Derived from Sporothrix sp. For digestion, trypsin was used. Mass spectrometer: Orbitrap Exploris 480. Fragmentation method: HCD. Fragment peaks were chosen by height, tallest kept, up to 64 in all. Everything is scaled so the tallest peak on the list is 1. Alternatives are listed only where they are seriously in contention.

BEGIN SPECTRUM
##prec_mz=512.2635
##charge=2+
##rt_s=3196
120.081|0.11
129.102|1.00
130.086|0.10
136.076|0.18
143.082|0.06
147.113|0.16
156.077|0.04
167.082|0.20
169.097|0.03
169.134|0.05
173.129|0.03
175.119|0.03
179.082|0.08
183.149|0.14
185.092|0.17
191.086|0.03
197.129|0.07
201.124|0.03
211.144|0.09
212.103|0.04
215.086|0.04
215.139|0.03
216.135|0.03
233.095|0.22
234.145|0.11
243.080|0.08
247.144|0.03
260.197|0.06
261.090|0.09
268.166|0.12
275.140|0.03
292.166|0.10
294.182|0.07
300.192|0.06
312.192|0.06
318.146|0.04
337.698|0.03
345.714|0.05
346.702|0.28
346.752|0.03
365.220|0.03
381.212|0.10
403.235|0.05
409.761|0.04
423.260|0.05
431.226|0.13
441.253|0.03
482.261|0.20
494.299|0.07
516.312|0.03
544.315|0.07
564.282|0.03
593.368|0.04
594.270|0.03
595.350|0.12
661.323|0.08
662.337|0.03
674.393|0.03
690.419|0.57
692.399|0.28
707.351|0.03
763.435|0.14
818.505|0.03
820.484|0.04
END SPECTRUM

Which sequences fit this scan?
EMAPLTFSK
Est. probability: 99%

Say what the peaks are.
120.081 immonium F | 129.102 y1-18 | 130.086 y1-17 | 147.113 y1 | 216.135 y2-18 | 233.095 a2 | 234.145 y2 | 243.080 b2-18 | 261.090 b2 | 294.182 internal PLT-18 | 312.192 internal PLT | 337.698 y6-18^2 | 346.702 y6^2 | 381.212 y3 | 482.261 y4 | 595.350 y5 | 674.393 y6-18 | 692.399 y6 | 763.435 y7

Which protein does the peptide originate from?
Enoyl-CoA hydratase (SEUCBS140593_000515, A0ABP0AQF3, Sporothrix eucalyptigena), residues 103 to 111.

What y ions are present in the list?
y1, y2, y3, y4, y5, y6 and y7.

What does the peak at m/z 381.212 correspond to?
It is y3 at m/z 381.212: the last 3 residues (FSK), charge 1+.

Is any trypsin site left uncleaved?
No site was missed.